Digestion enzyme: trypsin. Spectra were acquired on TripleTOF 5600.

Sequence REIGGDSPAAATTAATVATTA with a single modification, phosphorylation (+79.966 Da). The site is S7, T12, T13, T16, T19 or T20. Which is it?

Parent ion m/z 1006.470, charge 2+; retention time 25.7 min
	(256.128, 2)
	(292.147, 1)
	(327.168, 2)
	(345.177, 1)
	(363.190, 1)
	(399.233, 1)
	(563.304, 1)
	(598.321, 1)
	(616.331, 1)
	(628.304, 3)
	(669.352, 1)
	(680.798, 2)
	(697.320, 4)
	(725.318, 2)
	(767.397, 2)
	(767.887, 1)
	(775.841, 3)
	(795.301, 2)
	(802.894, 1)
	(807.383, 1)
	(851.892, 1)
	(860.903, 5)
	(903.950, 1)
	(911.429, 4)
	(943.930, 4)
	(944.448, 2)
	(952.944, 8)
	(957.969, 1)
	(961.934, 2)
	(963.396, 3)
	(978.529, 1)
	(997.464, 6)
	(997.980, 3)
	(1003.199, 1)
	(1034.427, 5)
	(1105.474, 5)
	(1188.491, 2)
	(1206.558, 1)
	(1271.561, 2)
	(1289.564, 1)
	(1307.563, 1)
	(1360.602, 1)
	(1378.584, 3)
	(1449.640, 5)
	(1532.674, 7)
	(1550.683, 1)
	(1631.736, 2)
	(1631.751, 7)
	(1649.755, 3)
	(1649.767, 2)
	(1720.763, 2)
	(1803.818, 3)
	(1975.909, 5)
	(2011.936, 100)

b9 at 963.396, b10 at 1034.427 and b11 at 1105.474 can be matched with the modification on S7, but not with it on T12. On the basis of b9 at 963.396, b10 at 1034.427 and b11 at 1105.474, the site that fits is S7, not T13. Ion(s) b10 at 1034.427, b11 at 1105.474 and b15 at 1449.640: match for S7, no match for T16. Assigned site S7: REIGGDS[+79.9663]PAAATTAATVATTA.

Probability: 0.99
Labelled peaks: 292.147 (y3) | 345.177 (y4-H2O) | 363.190 (y4) | 399.233 (b3) | 563.304 (y6) | 616.331 (y7-H2O) | 628.304 (b6) | 680.798 (b14-H2O^2+) | 697.320 (b7-H3PO4) | 725.318 (b15^2+) | 775.841 (b16^2+) | 795.301 (b7) | 851.892 (b18-H2O^2+) | 860.903 (b18^2+) | 911.429 (b19^2+) | 952.944 (b20-H2O^2+) | 961.934 (b20^2+) | 963.396 (b9) | 978.529 (y11) | 997.464 (p-H2O^2+) | 1034.427 (b10) | 1105.474 (b11) | 1188.491 (b12-H2O) | 1289.564 (b13-H2O) | 1307.563 (b13) | 1360.602 (b14-H2O) | 1378.584 (b14) | 1449.640 (b15) | 1532.674 (b16-H2O) | 1550.683 (b16) | 1631.736 (b17-H2O) | 1649.755 (b17) | 1720.763 (b18) | 1803.818 (b19-H2O) | 2011.936 (p)